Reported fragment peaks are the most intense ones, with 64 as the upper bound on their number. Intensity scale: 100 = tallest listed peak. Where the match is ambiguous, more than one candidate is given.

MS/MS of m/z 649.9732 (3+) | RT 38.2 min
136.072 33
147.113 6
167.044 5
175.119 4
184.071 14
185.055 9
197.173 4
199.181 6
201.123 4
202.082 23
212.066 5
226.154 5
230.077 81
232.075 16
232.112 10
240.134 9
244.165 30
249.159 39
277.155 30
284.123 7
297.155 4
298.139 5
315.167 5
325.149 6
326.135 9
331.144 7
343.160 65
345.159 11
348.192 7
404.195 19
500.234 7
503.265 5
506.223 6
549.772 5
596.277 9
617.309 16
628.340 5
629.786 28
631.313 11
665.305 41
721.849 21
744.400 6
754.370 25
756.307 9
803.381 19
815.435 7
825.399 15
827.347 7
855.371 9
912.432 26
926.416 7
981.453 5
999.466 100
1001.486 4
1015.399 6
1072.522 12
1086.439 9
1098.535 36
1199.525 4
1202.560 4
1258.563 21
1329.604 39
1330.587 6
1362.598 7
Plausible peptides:
1) NDIYIAC(+57.02)VSSAHNVC(+57.02)PK	99%
Modified residues: carbamidomethylation on C7 and carbamidomethylation on C15 | Chemical formula: C82H130N24O27S2 | Theoretical neutral mass: 1946.8979 Da | Explained intensity: 77% | Bond coverage: 15 of 16 | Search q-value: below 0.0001 | Species: Sordaria macrospora | Residues the ladder does not order: N1-D2
Ions assigned:
136.072 33 ?
147.113 6 y1
167.044 5 ?
175.119 4 ?
184.071 14 ?
185.055 9 ?
197.173 4 ?
199.181 6 ?
201.123 4 ?
202.082 23 a2
212.066 5 b2-H2O
226.154 5 y2-H2O
230.077 81 b2
232.075 16 internal-AC(+57.02)
232.112 10 ?
240.134 9 ?
244.165 30 y2
249.159 39 internal-IY-CO
277.155 30 internal-IY
284.123 7 ?
297.155 4 ?
298.139 5 ?
315.167 5 a3
325.149 6 b3-H2O
326.135 9 b3-NH3
331.144 7 internal-AC(+57.02)V
343.160 65 b3
345.159 11 internal-IAC(+57.02)
348.192 7 internal-YIA
404.195 19 y3
500.234 7 y9^2
503.265 5 y4
506.223 6 b4
549.772 5 y10^2
596.277 9 ?
617.309 16 y5
628.340 5 ?
629.786 28 y11^2
631.313 11 ?
665.305 41 y12^2
721.849 21 y13^2
744.400 6 ?
754.370 25 y6
756.307 9 ?
803.381 19 y14^2
815.435 7 ?
825.399 15 y7
827.347 7 ?
855.371 9 ?
912.432 26 y8
926.416 7 ?
981.453 5 y9-H2O
999.466 100 y9
1001.486 4 ?
1015.399 6 ?
1072.522 12 ?
1086.439 9 ?
1098.535 36 y10
1199.525 4 ?
1202.560 4 ?
1258.563 21 y11
1329.604 39 y12
1330.587 6 ?
1362.598 7 ?

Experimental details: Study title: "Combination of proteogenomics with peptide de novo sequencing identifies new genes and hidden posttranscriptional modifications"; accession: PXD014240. organism=Sordaria macrospora. Recorded for this sample: strain: R19027 (wild type); genotype: wild type; genome: PRJNA391581; material: mycelium; time: 7 days; medium: BMM liquid medium; method: trypsin digestion, pH 8. The proteins underwent trypsin digestion.